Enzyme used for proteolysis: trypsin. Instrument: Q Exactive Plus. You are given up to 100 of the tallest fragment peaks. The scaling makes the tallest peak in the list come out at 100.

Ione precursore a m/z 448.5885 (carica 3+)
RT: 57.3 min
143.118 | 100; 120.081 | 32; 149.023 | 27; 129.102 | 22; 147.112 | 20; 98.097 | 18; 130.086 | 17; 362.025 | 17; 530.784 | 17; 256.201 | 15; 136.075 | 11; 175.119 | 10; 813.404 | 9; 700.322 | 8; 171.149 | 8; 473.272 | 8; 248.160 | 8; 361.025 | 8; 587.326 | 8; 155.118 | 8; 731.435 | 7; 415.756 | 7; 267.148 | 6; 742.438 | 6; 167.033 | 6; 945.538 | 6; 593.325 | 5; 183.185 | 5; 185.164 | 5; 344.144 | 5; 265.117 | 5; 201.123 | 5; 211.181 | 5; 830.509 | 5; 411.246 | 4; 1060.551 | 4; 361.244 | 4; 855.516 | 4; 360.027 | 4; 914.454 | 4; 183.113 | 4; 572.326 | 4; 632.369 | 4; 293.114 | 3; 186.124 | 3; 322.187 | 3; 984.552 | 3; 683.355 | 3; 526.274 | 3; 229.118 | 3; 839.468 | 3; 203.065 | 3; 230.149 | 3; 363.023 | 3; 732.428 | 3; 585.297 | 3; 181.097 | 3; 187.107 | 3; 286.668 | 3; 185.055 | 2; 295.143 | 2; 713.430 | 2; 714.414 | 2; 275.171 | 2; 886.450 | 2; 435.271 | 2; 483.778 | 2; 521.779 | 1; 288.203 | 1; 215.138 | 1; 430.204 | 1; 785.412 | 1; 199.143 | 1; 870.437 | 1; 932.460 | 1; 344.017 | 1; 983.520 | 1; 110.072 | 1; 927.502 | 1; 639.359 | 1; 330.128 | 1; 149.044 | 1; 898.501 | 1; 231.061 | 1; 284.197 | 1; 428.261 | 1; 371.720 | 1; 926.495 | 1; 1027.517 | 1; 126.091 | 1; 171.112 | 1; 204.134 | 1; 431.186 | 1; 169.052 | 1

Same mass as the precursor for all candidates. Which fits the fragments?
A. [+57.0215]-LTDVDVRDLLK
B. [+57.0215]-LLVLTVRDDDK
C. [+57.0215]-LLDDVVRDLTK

Option C: [+57.0215]-LLDDVVRDLTK. For the b and y ions, the match counts are 3 for A, 6 for B and 15 for C.

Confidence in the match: fairly high, 85%
Fragment matches:
* 143.118 = a1
* 129.102 = y1-H2O
* 147.112 = y1
* 130.086 = y1-NH3
* 530.784 = y9 2+
* 256.201 = a2
* 171.149 = int VV-CO
* 473.272 = y8 2+
* 248.160 = y2
* 587.326 = y10 2+
* 731.435 = y6
* 415.756 = y7 2+
* 945.538 = y8
* 344.144 = int LDD
* 201.123 = int LD-CO
* 830.509 = y7
* 1060.551 = y9
* 361.244 = y3
* 632.369 = y5
* 229.118 = int LD
* 203.065 = int DD-CO
* 230.149 = y2-H2O
* 713.430 = y6-H2O
* 714.414 = y6-NH3
* 521.779 = y9-H2O 2+
* 215.138 = int LT
* 199.143 = int VV
* 983.520 = b8
* 330.128 = int DDV
* 231.061 = int DD
* 284.197 = b2
* 171.112 = b1